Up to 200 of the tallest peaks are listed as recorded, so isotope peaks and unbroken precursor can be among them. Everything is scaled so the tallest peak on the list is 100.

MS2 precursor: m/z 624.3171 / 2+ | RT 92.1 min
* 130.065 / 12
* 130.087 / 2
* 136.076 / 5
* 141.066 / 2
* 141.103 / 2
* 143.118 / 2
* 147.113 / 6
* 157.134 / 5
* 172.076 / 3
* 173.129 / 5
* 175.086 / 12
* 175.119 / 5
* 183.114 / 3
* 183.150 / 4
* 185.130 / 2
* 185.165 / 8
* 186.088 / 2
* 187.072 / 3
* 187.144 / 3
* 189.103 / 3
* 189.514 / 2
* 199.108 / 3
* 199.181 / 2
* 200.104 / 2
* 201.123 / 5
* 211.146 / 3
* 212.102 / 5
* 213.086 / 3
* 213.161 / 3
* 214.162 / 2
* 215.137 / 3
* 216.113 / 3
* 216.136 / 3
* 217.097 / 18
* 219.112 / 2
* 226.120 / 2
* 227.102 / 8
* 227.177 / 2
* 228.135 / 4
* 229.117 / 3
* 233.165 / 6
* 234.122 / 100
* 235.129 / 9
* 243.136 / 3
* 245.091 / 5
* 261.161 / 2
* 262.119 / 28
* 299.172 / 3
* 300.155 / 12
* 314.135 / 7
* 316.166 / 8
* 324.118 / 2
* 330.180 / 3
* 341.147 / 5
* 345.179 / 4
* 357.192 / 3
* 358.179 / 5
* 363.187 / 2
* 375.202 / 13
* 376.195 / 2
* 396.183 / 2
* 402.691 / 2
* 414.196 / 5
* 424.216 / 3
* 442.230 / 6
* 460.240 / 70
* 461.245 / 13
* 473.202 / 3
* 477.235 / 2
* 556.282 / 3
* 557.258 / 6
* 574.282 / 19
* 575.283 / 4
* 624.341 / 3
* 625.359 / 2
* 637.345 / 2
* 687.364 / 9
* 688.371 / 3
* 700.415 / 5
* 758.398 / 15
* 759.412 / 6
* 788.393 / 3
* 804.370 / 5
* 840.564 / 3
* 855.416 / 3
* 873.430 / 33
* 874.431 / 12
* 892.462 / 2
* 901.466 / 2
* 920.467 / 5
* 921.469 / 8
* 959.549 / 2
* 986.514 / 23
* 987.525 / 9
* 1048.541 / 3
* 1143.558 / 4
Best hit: NFLDALNPESK (confidence 0.99)
PTMs: none | Chemical formula: C55H86N14O19 | Precursor mass error: +0.2 ppm | Explained intensity: 69% | Cleavages seen: 8 of 10 | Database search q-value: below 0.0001 | Protein match: Glutamine--tRNA ligase (glnS, Q1LQ72) | Organism: Cupriavidus metallidurans | Observed mass: 1246.620 Da
Peak annotations: y1+ at 147.113, y3+ at 363.187, y4+ at 460.240, y5+ at 574.282, y6+ at 687.364, y7+ at 758.398, y8+ at 873.430, y9+ at 986.514, b2+ at 262.119, b3+ at 375.202, b7+ at 788.393, y1-NH3+ at 130.087, y2-H2O+ at 216.136, y3-H2O+ at 345.179, y4-H2O+ at 442.230, y5-NH3+ at 557.258, y8-H2O+ at 855.416, b2-NH3+ at 245.091, b3-H2O+ at 357.192, b3-NH3+ at 358.179, b4-NH3+ at 473.202, a2+ at 234.122, int(AL-CO) at 157.134, int(AL) at 185.130, int(DA) at 187.072, int(PE-CO) at 199.108, int(LD-CO) at 201.123, int(NP) at 212.102, int(PE) at 227.102, int(LN) at 228.135, int(LD) at 229.117, int(FL-CO) at 233.165, int(FL) at 261.161, int(ALN) at 299.172, int(LDA) at 300.155, int(PES) at 314.135, int(NPE) at 341.147, int(DALN) at 414.196, y4+ M+1 at 461.245, y5+ M+1 at 575.283, y6+ M+1 at 688.371, y8+ M+1 at 874.431, y9+ M+1 at 987.525

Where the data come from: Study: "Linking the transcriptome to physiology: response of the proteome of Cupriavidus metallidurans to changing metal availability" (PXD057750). Sample: Cupriavidus metallidurans CH34. Experimental condition: medium: Tris-buffered mineral salt medium with sodium gluconate. The protease used was trypsin. MS2 spectra: HCD, acquired on Orbitrap Exploris 480.